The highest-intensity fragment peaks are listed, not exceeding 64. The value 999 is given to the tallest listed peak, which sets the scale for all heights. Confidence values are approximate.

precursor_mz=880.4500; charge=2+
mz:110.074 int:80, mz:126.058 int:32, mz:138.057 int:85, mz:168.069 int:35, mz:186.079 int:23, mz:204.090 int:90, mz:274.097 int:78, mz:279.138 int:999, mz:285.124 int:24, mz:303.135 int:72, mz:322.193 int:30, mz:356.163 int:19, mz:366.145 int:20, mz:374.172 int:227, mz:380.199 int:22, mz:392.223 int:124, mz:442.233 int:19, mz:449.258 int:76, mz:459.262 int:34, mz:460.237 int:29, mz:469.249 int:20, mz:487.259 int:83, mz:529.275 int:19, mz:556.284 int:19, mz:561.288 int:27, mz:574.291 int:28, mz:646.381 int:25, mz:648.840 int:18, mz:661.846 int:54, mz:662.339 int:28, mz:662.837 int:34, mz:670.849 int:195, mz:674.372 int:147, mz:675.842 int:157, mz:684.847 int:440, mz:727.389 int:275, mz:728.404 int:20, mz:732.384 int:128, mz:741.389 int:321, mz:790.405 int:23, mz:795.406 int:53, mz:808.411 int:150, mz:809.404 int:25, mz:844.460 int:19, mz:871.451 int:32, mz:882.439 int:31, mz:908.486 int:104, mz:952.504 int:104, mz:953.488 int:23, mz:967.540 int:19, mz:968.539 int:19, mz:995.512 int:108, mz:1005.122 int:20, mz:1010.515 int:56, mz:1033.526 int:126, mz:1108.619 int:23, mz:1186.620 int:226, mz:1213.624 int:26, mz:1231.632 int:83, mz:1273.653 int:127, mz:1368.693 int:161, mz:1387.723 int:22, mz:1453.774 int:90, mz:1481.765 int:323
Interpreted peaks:
mz,ion
279.138,y2 +PY
392.223,y3 +L
727.389,y6 +PTH
952.504,y8 +PQ
1186.620,y10 +PH
1273.653,y11 +S
303.135,b3 +SSQ
374.172,b4 +A
487.259,b5 +L
574.291,b6 +S
808.411,b8 +PH
1033.526,b10 +PQ
1231.632,b12 +PT
1368.693,b13 +H
684.847,b13 2+
1481.765,b14 +L
741.389,b14 2+
285.124,b3-H2O
356.163,b4-H2O
469.249,b5-H2O
556.284,b6-H2O
1213.624,b12-H2O
675.842,b13-H2O 2+
732.384,b14-H2O 2+
459.262,a5
1453.774,a14
871.451,precursor-H2O 2+
449.258,internal PTHL
460.237,internal PHPQ
561.288,internal PQPTH
674.372,internal PQPTHL
110.074,imm(H)
Top candidate: SSQALSPHPQPTHLPY
Confidence: confident, 99%
Molecular formula: C79H118N22O24; Monoisotopic mass: 1758.8689 Da; Protein match: CD27 antigen (CD27, P26842); Protein positions: 132-147; Species: Homo sapiens; Neutral mass: 1758.885 Da

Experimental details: This sample is of Homo sapiens origin. The method of fragmentation was HCD.